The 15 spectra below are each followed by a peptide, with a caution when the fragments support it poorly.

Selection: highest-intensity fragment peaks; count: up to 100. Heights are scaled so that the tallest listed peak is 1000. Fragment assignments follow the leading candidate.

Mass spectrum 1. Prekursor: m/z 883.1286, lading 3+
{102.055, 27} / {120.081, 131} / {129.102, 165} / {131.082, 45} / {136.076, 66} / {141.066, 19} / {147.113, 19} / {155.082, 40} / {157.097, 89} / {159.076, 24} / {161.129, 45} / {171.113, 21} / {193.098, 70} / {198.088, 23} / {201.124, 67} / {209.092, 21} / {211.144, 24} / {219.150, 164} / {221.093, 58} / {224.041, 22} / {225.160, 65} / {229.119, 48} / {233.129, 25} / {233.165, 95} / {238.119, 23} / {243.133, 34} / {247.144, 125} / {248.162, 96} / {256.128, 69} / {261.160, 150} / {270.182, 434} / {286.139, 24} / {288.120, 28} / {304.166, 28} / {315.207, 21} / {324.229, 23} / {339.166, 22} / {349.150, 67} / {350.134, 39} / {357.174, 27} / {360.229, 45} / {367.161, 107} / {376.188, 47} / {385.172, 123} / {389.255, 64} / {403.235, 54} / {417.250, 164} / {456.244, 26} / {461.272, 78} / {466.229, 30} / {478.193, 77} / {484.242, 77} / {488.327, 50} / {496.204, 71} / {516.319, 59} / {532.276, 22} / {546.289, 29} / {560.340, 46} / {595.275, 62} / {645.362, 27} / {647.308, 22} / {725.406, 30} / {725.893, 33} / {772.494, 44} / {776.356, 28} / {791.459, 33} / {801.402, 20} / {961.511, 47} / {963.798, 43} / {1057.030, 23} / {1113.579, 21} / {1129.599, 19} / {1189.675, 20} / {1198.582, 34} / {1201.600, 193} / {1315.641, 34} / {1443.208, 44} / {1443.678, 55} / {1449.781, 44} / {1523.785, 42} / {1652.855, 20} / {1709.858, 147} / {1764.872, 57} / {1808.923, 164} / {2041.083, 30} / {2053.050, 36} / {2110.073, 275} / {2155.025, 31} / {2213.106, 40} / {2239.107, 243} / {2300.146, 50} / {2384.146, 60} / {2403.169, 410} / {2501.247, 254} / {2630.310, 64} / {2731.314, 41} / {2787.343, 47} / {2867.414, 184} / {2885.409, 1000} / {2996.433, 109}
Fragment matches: none made
Likeliest peptide: unidentified
Neutral mass: 2646.364 Da

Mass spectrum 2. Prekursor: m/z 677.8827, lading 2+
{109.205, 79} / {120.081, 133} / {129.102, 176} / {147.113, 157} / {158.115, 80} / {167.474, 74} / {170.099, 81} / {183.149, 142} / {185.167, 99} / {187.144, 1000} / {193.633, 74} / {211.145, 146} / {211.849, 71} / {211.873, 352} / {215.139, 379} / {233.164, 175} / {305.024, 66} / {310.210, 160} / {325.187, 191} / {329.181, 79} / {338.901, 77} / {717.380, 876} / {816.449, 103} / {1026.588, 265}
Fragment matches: y(1)-H2O 129.102; y(1) 147.113; PL-CO internal 183.149; a(2) 187.144; PL internal 211.145; b(2) 215.139; INP internal 325.187; b(3) 329.181; y(7) 717.380; y(8) 816.449; y(10) 1026.588
Likeliest peptide: TINPLVPSDTVAK 0.90
Mods: none; Chemical formula: C60H103N15O20; Mass error: +0.3 ppm; Matched intensity: 70%; Bonds covered: 5 of 12; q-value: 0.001; Neutral mass: 1353.751 Da; Order not fixed by the main ion series: T1-I2, P4-L5, P7-A12

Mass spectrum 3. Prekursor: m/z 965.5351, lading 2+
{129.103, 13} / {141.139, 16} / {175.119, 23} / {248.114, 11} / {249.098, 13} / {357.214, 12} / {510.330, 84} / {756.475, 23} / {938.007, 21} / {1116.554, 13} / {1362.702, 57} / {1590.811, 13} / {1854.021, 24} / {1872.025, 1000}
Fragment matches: y(1) 175.119
Likeliest peptide: KVYGVE(me)IVPEAIEDAKR 0.10; KVYGVEIVPE(me)AIEDAKR 0.10; KVYGVEIVPEAIE(me)DAKR 0.10; KKQSLILTNGENLSTGAR 0.10
Neutral mass: 1929.056 Da

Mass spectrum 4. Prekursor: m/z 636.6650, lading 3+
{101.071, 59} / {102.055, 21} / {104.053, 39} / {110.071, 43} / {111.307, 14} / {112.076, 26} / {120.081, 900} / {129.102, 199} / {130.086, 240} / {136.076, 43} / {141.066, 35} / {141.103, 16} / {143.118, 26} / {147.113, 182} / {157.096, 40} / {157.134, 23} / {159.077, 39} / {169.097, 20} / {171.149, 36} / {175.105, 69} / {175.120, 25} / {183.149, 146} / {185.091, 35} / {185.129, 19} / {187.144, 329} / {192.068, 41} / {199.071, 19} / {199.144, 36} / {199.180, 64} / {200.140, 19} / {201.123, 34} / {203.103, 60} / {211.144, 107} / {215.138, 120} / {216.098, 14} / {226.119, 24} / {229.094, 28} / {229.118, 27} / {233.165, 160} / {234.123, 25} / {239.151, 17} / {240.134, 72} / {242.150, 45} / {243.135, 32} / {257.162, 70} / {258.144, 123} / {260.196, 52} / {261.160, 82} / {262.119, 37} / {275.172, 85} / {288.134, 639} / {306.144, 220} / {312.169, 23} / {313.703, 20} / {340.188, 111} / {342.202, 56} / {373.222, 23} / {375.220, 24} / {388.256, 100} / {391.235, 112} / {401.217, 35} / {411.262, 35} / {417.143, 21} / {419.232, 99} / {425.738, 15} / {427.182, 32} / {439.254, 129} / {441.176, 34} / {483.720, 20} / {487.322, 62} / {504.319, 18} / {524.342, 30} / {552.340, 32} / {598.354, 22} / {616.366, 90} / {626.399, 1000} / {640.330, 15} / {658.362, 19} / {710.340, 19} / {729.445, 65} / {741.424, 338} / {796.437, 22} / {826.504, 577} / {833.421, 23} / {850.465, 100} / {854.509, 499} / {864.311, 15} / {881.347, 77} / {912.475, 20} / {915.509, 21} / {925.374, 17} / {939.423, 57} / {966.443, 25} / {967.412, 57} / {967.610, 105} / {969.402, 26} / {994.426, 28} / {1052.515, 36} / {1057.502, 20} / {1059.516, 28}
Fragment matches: imm(Q) 101.071; imm(F) 120.081; y(1)-H2O 129.102; y(1)-NH3 130.086; y(1) 147.113; a(2) 175.105; b(2)-H2O 185.091; b(2) 203.103; AGP internal 226.119; PAA internal 240.134; y(2)-H2O 257.162; y(2)-NH3 258.144; y(2) 275.172; y(3) 388.256; y(7)++ 425.738; y(4) 487.322; y(5) 640.330; y(15)++ 796.437; y(7) 850.465
Likeliest peptide: TTNFNAGPAALPLEVLQK with an aluminium ion in place of three protons (+23.958 Da) (unlocalised) 0.40
Neutral mass: 1906.973 Da

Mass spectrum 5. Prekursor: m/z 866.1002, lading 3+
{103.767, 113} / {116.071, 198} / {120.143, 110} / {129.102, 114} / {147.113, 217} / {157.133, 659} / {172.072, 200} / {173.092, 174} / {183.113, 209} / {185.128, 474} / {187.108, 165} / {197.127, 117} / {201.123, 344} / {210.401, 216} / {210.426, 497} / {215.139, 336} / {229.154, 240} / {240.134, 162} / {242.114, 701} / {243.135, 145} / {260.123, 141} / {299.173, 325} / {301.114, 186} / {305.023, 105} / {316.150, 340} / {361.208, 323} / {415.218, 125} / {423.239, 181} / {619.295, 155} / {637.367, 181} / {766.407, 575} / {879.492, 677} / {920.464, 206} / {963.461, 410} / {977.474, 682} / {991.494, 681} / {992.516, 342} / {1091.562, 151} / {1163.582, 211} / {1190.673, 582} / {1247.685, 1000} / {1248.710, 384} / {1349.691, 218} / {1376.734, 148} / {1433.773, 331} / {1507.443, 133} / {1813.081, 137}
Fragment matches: y(1)-H2O 129.102; y(1) 147.113; b(2)-H2O 183.113; b(2) 201.123; b(3) 316.150; y(3) 361.208; b(4) 415.218; y(8) 920.464; y(9) 977.474; y(11) 1163.582
Likeliest peptide: ISDVM(ox)TKEELVTASVGTTLDEAE(me)K 0.35
Neutral mass: 2595.279 Da

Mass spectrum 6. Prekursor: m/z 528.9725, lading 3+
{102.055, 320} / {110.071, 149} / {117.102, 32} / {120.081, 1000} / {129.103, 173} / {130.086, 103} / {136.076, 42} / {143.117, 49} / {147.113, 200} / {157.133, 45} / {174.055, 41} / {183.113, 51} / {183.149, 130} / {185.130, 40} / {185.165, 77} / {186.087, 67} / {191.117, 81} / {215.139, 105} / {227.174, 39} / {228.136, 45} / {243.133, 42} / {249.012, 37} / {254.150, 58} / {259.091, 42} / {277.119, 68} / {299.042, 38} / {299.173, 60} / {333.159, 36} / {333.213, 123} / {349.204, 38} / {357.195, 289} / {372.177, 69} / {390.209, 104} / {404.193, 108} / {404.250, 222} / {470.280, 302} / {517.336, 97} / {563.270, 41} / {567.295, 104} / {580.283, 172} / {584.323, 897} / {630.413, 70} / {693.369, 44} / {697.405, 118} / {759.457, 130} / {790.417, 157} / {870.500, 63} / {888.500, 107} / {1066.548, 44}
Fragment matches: none made
Likeliest peptide: unknown
Neutral mass: 1583.896 Da

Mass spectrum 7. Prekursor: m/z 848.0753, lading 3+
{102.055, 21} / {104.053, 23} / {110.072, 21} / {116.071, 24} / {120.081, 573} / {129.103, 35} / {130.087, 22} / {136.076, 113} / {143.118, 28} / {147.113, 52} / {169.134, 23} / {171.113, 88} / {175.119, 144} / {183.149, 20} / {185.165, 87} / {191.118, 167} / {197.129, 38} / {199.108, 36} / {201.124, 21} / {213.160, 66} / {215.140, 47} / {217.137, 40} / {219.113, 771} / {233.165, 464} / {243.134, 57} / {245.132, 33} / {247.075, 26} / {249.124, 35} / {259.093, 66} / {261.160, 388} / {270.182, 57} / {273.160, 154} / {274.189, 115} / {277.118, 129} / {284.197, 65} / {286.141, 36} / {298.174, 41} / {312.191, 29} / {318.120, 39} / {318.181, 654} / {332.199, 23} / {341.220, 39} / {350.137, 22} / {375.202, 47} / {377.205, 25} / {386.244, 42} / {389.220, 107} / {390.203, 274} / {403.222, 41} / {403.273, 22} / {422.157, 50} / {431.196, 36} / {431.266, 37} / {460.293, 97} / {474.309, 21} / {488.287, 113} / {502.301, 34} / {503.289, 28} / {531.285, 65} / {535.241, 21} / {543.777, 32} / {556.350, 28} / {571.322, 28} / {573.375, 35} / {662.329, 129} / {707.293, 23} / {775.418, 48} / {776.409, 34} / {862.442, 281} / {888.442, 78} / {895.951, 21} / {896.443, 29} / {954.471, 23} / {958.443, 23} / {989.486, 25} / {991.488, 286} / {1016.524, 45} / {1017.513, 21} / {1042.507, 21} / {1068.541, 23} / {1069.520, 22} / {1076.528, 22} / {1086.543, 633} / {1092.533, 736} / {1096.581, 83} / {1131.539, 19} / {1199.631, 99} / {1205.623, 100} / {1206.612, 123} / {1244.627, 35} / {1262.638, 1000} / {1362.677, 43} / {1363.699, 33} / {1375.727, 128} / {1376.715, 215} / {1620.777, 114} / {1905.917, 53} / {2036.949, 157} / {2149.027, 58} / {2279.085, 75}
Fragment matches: none made
Likeliest peptide: no confident match
Neutral mass: 2541.204 Da

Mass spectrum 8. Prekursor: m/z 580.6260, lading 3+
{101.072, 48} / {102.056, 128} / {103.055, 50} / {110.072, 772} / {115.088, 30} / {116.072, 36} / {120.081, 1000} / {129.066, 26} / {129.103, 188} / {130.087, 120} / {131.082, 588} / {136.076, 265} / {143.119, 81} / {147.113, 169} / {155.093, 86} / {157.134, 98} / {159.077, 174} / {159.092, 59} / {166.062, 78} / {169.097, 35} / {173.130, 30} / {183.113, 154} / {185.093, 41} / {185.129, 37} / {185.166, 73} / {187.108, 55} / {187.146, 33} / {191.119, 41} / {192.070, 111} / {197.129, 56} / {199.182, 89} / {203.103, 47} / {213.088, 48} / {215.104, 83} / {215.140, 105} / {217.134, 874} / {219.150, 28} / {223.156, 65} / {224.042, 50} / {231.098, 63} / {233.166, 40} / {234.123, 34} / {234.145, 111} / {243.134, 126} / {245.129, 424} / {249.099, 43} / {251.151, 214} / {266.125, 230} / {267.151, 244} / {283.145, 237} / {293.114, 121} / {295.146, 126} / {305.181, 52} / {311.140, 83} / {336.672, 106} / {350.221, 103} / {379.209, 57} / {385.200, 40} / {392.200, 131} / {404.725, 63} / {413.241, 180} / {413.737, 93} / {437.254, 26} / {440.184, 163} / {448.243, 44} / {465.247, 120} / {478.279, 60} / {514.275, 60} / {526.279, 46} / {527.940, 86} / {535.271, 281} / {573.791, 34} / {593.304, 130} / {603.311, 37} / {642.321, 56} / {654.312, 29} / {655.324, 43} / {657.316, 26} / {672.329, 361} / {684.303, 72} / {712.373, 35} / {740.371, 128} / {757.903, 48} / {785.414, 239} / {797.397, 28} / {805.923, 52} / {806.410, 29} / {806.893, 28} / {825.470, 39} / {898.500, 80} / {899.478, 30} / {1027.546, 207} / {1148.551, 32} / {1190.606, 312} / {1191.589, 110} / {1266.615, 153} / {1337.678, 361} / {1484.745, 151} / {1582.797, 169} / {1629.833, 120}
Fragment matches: imm(E) 102.056; imm(H) 110.072; imm(F) 120.081; y(1)-H2O 129.103; y(1)-NH3 130.087; a(2) 131.082; imm(Y) 136.076; y(1) 147.113; b(2) 159.077; AP internal 169.097; E(me)A-CO internal 187.108; SE(me)-CO internal 203.103; SE(me)-H2O internal 213.088; E(me)A internal 215.104; EI-CO internal 215.140; PF-CO internal 217.134; LH-CO internal 223.156; SE(me) internal 231.098; y(2) 234.145; EI internal 243.134; PF internal 245.129; LH internal 251.151; FF-CO internal 267.151; FY-CO internal 283.145; YE internal 293.114; FF internal 295.146; y(3) 305.181; FY internal 311.140; y(6)++ 336.672; PFF internal 392.200; FYE internal 440.184; y(4) 448.243; y(9)++ 514.275; y(13)+++ 527.940; y(5) 535.271; b(10)++ 603.311; y(6) 672.329; PFFYE internal 684.303; y(7) 785.414; y(8) 898.500; y(9) 1027.546; y(10) 1190.606; y(11) 1337.678; y(12) 1484.745
Likeliest peptide: SAPFFYEILHSE(me)ASK 0.90
Mods: methylation on E12; Chemical formula: C82H118N18O24; Mass error: -0.3 ppm; Matched intensity: 71%; Bonds covered: 13 of 14; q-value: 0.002; Neutral mass: 1738.856 Da; Order not fixed by the main ion series: S1-A2

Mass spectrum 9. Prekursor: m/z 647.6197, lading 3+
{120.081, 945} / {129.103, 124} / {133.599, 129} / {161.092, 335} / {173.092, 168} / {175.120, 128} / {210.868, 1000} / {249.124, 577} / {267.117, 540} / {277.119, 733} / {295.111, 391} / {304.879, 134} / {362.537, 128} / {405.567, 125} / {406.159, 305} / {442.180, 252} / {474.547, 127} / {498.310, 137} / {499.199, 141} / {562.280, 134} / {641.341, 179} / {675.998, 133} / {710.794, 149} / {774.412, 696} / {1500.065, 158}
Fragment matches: imm(F) 120.081; y(2) 161.092; a(2) 267.117; b(2) 295.111; b(3) 442.180; b(12)++ 710.794
Likeliest peptide: MYFLTAHHC[+71.0371]GMGTASTAA 0.60
Neutral mass: 1939.837 Da

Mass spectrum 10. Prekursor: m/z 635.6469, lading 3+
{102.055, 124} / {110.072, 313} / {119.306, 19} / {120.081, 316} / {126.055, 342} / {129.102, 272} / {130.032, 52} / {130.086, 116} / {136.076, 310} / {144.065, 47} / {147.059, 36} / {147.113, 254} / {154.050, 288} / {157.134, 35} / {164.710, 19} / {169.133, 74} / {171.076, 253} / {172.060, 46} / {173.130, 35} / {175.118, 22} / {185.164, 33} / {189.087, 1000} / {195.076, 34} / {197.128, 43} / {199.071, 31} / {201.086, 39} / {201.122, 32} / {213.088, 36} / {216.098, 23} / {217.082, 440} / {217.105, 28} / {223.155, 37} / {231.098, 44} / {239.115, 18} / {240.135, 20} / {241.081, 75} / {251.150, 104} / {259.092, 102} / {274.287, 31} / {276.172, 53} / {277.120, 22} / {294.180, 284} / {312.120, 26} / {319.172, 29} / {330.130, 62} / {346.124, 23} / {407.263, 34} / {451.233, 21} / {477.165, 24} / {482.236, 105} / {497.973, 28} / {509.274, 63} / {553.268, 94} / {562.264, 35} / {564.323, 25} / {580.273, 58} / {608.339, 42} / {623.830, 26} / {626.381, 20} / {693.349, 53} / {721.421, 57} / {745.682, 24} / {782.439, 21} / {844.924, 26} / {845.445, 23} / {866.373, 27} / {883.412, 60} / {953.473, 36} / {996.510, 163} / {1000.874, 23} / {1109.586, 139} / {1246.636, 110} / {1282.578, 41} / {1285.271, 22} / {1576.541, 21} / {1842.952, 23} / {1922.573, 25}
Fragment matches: imm(E) 102.055; imm(H) 110.072; imm(F) 120.081; y(1)-H2O 129.102; y(1)-NH3 130.086; y(1) 147.113; a(2) 189.087; b(2)-H2O 199.071; EA internal 201.086; b(2) 217.082; IH-CO internal 223.155; EE-CO internal 231.098; EE-H2O internal 241.081; IH internal 251.150; EE internal 259.092; y(2)-H2O 276.172; y(2) 294.180; EEA-H2O internal 312.120; EEA internal 330.130; b(3) 346.124; y(3) 407.263; y(9)++ 623.830; y(13)++ 844.924; y(6) 883.412; y(7) 996.510; y(8) 1109.586; y(9) 1246.636
Likeliest peptide: SEEEAIHLLW(diox)EEIFK 0.85
Mods: dioxidation on W10; Chemical formula: C87H129N19O29; Mass error: -0.8 ppm; Matched intensity: 60%; Bonds covered: 9 of 14; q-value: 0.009; Neutral mass: 1903.919 Da; Order not fixed by the main ion series: S1-E2, E4-I6, W10-E12

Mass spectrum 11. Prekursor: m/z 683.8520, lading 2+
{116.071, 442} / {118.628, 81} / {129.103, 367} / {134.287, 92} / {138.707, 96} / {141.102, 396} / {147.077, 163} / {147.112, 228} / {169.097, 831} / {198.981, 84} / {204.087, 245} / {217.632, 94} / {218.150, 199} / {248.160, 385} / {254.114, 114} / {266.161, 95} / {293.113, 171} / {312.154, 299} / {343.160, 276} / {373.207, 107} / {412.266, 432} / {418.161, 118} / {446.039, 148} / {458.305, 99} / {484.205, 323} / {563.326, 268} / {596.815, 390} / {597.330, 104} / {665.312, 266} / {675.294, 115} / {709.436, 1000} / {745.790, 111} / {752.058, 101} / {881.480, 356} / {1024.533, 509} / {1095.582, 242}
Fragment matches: y(1)-H2O 129.103; a(2) 147.077; y(1) 147.112; b(3)-H2O 254.114; PAE(me) internal 312.154; b(4) 343.160; y(3) 412.266; PAE(me)GD internal 484.205; PTVHK internal 563.326; y(11)++ 596.815; y(6) 709.436; y(8) 881.480; y(9) 1024.533; y(10) 1095.582
Likeliest peptide: SSPAE(me)GDPTVHKK 0.90
Mods: methylation on E5; Chemical formula: C58H95N17O21; Mass error: +0.4 ppm; Matched intensity: 53%; Bonds covered: 7 of 12; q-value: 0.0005; Neutral mass: 1365.689 Da; Order not fixed by the main ion series: G6-D7, P8-V10, H11-K12

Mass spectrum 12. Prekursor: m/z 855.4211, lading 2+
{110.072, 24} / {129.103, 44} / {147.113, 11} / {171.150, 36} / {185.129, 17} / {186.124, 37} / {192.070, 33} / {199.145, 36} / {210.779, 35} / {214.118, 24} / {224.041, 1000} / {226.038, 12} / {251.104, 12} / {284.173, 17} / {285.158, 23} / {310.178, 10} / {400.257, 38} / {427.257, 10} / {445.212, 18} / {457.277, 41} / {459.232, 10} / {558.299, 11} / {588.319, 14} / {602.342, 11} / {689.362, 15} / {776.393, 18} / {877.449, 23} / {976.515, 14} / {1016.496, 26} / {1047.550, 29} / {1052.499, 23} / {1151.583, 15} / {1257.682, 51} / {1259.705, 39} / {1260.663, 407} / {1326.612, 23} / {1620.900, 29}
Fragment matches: y(1)-H2O 129.103; y(1) 147.113; b(2) 185.129; y(2) 310.178; y(12) 1326.612
Likeliest peptide: LAAQGEE(me)NSGTQSIYK 0.20; LAAQGE(me)ENSGTQSIYK 0.20
Positional isomers that this scan does not fully resolve.
Neutral mass: 1708.828 Da

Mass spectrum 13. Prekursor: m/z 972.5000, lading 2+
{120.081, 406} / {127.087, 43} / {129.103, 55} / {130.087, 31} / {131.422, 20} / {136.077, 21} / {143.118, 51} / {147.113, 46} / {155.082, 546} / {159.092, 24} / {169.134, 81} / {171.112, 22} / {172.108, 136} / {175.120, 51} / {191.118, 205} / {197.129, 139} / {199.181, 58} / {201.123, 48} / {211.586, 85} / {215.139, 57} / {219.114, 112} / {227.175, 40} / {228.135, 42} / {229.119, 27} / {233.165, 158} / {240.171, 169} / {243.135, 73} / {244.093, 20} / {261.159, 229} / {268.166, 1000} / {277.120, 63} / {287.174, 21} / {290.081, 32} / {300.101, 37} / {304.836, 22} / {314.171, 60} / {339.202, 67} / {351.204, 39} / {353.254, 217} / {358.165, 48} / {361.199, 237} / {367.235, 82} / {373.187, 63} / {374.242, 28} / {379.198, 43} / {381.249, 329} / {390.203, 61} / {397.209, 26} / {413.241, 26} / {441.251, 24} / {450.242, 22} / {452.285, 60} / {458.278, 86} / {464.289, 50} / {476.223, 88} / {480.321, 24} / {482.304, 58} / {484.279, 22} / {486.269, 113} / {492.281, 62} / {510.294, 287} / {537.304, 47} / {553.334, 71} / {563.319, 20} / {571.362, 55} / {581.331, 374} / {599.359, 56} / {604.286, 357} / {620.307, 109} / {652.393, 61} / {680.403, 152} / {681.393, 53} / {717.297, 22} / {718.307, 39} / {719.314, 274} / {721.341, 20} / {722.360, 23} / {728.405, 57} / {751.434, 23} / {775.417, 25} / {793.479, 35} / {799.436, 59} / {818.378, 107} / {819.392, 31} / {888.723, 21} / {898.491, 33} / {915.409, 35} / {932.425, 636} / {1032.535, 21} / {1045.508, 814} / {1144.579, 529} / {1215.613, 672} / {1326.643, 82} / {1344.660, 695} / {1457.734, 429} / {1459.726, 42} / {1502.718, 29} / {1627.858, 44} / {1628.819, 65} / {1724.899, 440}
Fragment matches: imm(F) 120.081; PG-CO internal 127.087; GL-CO internal 143.118; PG internal 155.082; imm(W) 159.092; GL internal 171.112; a(2) 191.118; LL-CO internal 199.181; LE-CO internal 215.139; b(2) 219.114; LL internal 227.175; LN internal 228.135; LE internal 243.135; DQ internal 244.093; PGL internal 268.166; LEA internal 314.171; y(2) 361.199; b(4) 373.187; PGLL internal 381.249; GLLE internal 413.241; a(5) 458.278; y(3) 476.223; b(5) 486.269; PGLLE internal 510.294; a(6) 571.362; PGLLEA internal 581.331; b(6) 599.359; y(4) 604.286; y(5) 719.314; b(7) 728.405; b(8) 799.436; y(6) 818.378; b(9) 898.491; y(7)-NH3 915.409; y(7) 932.425; y(8) 1045.508; y(9) 1144.579; y(10) 1215.613; y(11)-H2O 1326.643; y(11) 1344.660; y(12) 1457.734; y(14) 1627.858; y(15) 1724.899
Likeliest peptide: AFPGLLEAVLNVDQDRW as its M+1 isotope 0.90
Mods: none; Chemical formula: C89H135N23O26; Matched intensity: 75%; Bonds covered: 14 of 16; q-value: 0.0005; Neutral mass: 1942.985 Da (M+1 peak); Order not fixed by the main ion series: A1-F2, R16-W17

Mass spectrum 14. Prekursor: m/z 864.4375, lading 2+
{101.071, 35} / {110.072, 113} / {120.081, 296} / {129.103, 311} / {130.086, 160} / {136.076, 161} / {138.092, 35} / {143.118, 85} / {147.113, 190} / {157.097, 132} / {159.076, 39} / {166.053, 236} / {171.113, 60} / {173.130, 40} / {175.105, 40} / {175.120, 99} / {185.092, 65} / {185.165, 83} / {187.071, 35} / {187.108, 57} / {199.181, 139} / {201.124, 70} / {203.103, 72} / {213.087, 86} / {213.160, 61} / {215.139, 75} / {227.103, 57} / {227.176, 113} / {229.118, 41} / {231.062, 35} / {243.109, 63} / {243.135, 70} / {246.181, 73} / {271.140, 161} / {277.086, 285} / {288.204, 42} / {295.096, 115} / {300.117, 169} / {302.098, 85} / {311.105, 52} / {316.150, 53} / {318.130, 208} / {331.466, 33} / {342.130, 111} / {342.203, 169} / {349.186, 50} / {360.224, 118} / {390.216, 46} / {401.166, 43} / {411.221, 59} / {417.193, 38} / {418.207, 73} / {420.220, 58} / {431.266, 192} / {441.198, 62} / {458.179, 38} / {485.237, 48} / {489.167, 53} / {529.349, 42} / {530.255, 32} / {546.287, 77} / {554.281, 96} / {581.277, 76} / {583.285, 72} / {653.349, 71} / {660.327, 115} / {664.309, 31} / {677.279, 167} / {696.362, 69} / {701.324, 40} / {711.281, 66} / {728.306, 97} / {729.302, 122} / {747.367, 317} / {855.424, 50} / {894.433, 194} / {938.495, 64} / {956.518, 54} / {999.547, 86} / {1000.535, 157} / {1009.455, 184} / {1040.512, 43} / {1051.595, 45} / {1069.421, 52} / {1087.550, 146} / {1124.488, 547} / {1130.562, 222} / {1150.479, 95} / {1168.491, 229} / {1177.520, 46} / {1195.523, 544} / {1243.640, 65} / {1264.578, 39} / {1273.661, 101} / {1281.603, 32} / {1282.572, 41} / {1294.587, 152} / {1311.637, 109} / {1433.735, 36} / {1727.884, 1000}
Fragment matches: imm(H) 110.072; y(1) 166.053; a(2) 175.105; b(2)-H2O 185.092; b(2) 203.103; y(2)-H2O 277.086; y(2) 295.096; b(3)-H2O 300.117; b(3) 318.130; b(4) 417.193; y(6) 677.279; precursor-H2O++ 855.424; b(9) 938.495; y(9) 1040.512; b(10) 1051.595; y(12) 1311.637; b(14) 1433.735
Likeliest peptide: TTDVTGIIHLPEGVEM(ox) 0.90
Mods: oxidation on M16; Chemical formula: C74H122N18O27S; Mass error: +9.1 ppm; Matched intensity: 16%; Bonds covered: 8 of 15; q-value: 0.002; Neutral mass: 1726.860 Da; Order not fixed by the main ion series: T5-I7, I8-H9, P11-V14

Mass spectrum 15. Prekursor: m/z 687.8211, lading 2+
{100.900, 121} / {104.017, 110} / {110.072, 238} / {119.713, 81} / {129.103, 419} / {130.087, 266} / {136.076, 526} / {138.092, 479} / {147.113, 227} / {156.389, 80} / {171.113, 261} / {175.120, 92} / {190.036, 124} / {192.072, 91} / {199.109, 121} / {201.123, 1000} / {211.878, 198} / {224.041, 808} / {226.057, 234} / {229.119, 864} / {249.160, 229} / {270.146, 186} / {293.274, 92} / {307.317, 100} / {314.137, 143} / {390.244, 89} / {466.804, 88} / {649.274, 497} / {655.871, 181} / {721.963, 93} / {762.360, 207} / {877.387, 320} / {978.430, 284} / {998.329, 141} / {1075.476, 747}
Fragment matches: LG internal 171.113; y(1) 175.120; PT internal 199.109; a(2) 201.123; b(2) 229.119; APT internal 270.146; PTD internal 314.137; y(5) 649.274; y(6) 762.360; y(7) 877.387; y(8) 978.430; y(9) 1075.476
Likeliest peptide: DLAPTDLGENC[+71.0371]R 0.90
Neutral mass: 1373.628 Da

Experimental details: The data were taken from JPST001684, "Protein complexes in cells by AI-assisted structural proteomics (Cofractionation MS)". Sample from Bacillus subtilis subsp. subtilis str. 168. Protein digestion was performed with trypsin. The instrument in this experiment was Q Exactive.